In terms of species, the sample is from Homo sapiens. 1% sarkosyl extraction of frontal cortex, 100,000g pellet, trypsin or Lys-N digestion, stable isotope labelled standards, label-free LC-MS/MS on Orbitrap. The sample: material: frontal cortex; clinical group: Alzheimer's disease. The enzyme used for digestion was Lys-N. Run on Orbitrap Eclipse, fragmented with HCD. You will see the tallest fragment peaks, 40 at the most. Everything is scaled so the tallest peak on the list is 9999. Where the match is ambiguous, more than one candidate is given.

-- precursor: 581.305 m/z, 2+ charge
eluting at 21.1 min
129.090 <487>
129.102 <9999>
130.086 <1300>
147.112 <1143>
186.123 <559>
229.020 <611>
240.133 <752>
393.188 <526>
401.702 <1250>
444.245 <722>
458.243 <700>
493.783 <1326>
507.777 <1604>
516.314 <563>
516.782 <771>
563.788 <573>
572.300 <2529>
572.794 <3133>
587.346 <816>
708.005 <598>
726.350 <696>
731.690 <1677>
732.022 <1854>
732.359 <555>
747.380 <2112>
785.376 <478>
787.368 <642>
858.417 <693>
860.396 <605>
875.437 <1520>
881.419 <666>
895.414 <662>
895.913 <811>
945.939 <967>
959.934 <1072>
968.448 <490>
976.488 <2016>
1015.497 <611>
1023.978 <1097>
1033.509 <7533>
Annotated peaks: {"y4": 516.314, "y5 +A": 587.346, "y6 +C[+57.0215]": 747.380, "y7 +Q": 875.437, "y8 +T": 976.488, "y9 +G": 1033.509, "b2 +KG": 186.123, "b7^2": 401.702, "b8^2 +I": 458.243, "b9^2 +V": 507.777, "y7-17": 858.417, "y9-18": 1015.497, "b7-17": 785.376, "b7-17^2": 393.188, "prec-18^2": 572.300, "prec-17^2": 572.794}
Likeliest peptide: KGTQC[+57.0215]ARIVE, probability 0.99
Modifications: carbamidomethylation on C5; Elemental formula: C47H84N16O16S; Calculated mass: 1160.5972 Da; Intensity explained: 47%; Cleavages seen: 9 of 9; Protein match: UMP-CMP kinase (CMPK1, P30085); Protein's organism: Homo sapiens